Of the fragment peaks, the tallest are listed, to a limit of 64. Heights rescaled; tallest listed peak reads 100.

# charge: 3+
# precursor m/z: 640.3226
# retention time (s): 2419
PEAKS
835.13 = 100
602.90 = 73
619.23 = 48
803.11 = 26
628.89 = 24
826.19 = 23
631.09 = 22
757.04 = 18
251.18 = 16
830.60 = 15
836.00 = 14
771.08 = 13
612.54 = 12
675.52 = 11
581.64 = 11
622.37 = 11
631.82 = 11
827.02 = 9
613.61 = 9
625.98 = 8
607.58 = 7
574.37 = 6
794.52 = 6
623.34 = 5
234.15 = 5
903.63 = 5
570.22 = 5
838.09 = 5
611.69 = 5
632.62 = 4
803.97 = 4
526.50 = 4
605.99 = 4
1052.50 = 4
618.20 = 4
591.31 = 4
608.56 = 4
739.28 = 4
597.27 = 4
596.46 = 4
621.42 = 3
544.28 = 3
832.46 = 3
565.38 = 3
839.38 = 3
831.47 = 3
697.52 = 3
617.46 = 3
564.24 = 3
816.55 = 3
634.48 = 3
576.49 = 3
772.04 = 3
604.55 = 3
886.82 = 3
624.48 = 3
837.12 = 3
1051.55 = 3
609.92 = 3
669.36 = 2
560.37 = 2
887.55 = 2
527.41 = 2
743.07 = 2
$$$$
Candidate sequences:
- LHQM[+15.9949]EREFYVYFLK, 99%
Formula: C91H131N21O23S | Calculated mass: 1917.9447 Da | Precursor error: +0.6 ppm | Share of listed intensity explained: 47% | Backbone bonds with an ion: 9 of 13 | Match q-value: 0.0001 | Order not fixed by the main ion series: E5-F8, L13-K14
Annotation: 570.22 y(4) | 669.36 y(5) | 832.46 y(6) | 697.52 y(10)(2+) | 771.08 y(11)(2+) | 835.13 y(12)(2+) | 903.63 y(13)(2+) | 602.90 y(13)(3+) | 251.18 b(2) | 544.28 b(8)(2+) | 625.98 b(9)(2+) | 675.52 b(10)(2+) | 757.04 b(11)(2+) | 830.60 b(12)(2+) | 826.19 y(12)-H2O(2+)

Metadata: Sample details: run type: standard; material: synthetic tryptic peptide pool. How were the spectra acquired? On Orbitrap Fusion ETD, using CID. Fragment tolerance: 0.5 m/z. Sample: chemically synthesised peptides.